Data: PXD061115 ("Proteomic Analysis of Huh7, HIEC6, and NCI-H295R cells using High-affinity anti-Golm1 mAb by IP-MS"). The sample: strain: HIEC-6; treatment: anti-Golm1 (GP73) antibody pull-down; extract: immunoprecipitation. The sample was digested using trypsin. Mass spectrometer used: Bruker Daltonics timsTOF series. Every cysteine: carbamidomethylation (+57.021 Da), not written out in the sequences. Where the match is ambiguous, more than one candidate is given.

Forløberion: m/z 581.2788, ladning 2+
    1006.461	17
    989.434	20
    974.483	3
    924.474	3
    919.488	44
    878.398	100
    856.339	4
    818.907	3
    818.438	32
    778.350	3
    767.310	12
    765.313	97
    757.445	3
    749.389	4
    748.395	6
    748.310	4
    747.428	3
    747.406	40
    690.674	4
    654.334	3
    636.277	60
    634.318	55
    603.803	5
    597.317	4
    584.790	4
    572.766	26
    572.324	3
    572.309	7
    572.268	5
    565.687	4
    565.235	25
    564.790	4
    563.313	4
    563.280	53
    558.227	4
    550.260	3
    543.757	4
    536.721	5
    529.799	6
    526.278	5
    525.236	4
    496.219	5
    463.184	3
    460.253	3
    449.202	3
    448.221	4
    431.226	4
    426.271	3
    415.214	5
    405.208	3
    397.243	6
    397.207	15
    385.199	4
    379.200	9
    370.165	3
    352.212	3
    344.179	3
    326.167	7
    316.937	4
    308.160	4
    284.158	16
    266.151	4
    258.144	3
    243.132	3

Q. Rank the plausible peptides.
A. [Acetyl]-LQLEACETR (strong, 85%) or none of these (very weak, 15%)

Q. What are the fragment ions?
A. 243.132: internal LE | 266.151: b2-H2O | 284.158: b2 | 397.243: b3 | 405.208: y3 | 526.278: b4 | 565.235: y4 | 572.268: prec-H2O^2+ | 572.766: prec-NH3^2+ | 597.317: b5 | 636.277: y5 | 765.313: y6 | 878.398: y7 | 989.434: y8-NH3 | 1006.461: y8

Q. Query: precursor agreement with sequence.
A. The computed m/z is 581.2821; the error is therefore -5.6 ppm.

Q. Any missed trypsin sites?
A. No missed sites.